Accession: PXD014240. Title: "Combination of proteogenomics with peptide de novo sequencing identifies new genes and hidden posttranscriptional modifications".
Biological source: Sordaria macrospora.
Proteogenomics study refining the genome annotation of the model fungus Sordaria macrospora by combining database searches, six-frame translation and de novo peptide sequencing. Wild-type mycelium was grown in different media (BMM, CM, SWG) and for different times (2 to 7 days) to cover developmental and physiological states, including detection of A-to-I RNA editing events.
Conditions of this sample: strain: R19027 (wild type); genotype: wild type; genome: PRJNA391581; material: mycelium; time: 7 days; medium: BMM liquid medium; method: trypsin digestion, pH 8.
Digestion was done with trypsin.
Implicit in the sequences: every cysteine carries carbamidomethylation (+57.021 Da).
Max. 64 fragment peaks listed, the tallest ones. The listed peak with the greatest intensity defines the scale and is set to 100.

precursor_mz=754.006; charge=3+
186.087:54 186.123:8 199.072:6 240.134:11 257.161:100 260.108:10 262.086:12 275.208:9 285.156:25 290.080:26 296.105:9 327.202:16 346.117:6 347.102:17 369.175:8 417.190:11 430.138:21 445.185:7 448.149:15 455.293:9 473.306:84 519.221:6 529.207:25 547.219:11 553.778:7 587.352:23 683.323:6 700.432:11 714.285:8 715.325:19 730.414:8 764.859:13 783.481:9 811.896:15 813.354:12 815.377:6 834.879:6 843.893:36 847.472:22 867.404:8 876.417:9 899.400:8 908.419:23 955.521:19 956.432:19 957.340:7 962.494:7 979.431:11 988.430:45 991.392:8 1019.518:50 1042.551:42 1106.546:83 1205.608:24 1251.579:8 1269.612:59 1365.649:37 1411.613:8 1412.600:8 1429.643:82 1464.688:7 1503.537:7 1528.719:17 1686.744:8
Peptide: AGGVCEGTVCYSGDM(ox)LNPTKK 0.99
Intensity explained: 86%; Bonds covered: 16 of 20; Taxon: Sordaria macrospora
Fragment assignments: [(186.087, "b3"), (257.161, "a4"), (260.108, "internal-VC"), (262.086, "internal-CE-CO"), (275.208, "y2"), (285.156, "b4"), (290.080, "internal-CE"), (327.202, "internal-PTK"), (347.102, "internal-CEG"), (417.190, "a5"), (445.185, "b5"), (448.149, "internal-CEGT"), (455.293, "y4-H2O"), (473.306, "y4"), (553.778, "y10^2+"), (587.352, "y5"), (683.323, "y12-CH4SO^2+"), (700.432, "y6"), (714.285, "b8-H2O"), (715.325, "y12^2+"), (764.859, "y13^2+"), (811.896, "y15-CH4SO^2+"), (813.354, "b9-H2O"), (815.377, "y14^2+"), (834.879, "y15-H2O^2+"), (843.893, "y15^2+"), (847.472, "y7"), (876.417, "y16-CH4SO^2+"), (899.400, "y16-H2O^2+"), (908.419, "y16^2+"), (955.521, "y9-CH4SO"), (956.432, "y17-CH4SO^2+"), (962.494, "y8"), (979.431, "y17-H2O^2+"), (988.430, "y17^2+"), (991.392, "b10"), (1019.518, "y9"), (1042.551, "y10-CH4SO"), (1106.546, "y10"), (1205.608, "y11-CH4SO"), (1269.612, "y11"), (1365.649, "y12-CH4SO"), (1412.600, "y12-NH3"), (1429.643, "y12"), (1528.719, "y13")]